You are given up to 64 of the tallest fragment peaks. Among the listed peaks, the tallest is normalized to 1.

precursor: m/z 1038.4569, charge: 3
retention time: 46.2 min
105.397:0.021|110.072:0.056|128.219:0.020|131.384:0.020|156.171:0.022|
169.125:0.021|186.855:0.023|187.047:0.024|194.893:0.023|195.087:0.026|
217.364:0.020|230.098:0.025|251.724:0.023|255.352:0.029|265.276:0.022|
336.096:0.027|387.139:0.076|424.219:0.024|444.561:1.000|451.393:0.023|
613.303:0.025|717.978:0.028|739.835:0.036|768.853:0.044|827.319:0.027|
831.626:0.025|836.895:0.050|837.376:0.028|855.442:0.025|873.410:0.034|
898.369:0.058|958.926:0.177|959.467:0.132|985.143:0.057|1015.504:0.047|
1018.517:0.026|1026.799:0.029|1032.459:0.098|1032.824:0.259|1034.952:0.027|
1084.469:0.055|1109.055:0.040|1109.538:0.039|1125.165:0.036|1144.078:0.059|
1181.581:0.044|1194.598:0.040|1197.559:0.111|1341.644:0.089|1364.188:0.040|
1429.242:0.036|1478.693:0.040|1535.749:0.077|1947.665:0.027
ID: C(cam)PESDHTAWIPFHGHC(cam)YYIESSYTR 60%
Observed mass: 3112.349 Da
Marked peaks: 613.303 is y5+ | 739.835 is y11++ | 958.926 is y15++ | 387.139 is b3+ | 230.098 is a2+ | 1032.459 is parent-H2O+++ | 110.072 is H immonium

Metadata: The sample analysed here came from Homo sapiens. Enzyme: trypsin. MS/MS fragmentation: HCD.